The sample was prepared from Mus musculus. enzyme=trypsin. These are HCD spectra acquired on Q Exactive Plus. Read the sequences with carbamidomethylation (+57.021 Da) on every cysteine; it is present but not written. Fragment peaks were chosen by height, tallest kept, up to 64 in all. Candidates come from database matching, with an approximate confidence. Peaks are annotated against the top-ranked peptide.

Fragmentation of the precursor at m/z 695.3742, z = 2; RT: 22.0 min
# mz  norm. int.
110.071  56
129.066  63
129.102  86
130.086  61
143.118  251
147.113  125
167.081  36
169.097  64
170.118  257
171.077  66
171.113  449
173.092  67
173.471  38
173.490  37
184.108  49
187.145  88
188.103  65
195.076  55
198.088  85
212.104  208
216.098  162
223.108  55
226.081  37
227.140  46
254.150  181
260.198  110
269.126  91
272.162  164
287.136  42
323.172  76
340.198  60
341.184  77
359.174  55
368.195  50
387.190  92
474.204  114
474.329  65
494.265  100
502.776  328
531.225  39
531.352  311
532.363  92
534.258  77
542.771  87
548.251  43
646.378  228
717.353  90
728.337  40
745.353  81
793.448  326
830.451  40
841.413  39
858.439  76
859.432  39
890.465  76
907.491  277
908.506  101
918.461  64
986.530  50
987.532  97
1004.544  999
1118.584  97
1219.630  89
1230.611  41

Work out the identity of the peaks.
* 147.11 = y1 +K
* 260.20 = y2 +L
* 474.33 = y3 +K(+86.04)
* 531.35 = y4 +G
* 646.38 = y5 +D
* 793.45 = y6 +F
* 907.49 = y7 +N
* 1004.54 = y8 +P
* 502.78 = y8^2
* 1118.58 = y9 +N
* 1219.63 = y10 +T
* 171.11 = b2 +VA
* 272.16 = b3 +T
* 129.10 = y1-H2O
* 130.09 = y1-NH3
* 890.47 = y7-NH3
* 986.53 = y8-H2O
* 494.27 = y8-NH3^2
* 254.15 = b3-H2O
* 368.20 = b4-H2O
* 143.12 = a2
* 173.09 = internal-AT
* 184.11 = internal-NP-CO
* 188.10 = internal-TN-CO
* 198.09 = internal-TN-H2O
* 212.10 = internal-NP
* 216.10 = internal-TN
* 269.13 = internal-ATN-H2O
* 287.14 = internal-ATN
* 359.17 = internal-PNF
* 387.19 = internal-DGK(+86.04)
* 531.23 = internal-PNFDG
* 534.26 = internal-FDGK(+86.04)
* 745.35 = internal-PNFDGK(+86.04)

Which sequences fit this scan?
#1 VATNPNFDGK(+86.04)LK	highly likely, 90%

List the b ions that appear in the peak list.
b2 and b3.

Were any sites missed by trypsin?
No.

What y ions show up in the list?
y1, y2, y3, y4, y5, y6, y7, y8, y9 and y10.

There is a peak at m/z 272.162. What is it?
The identity of the m/z 272.162 peak is b3: the first 3 residues (VAT), charge 1+.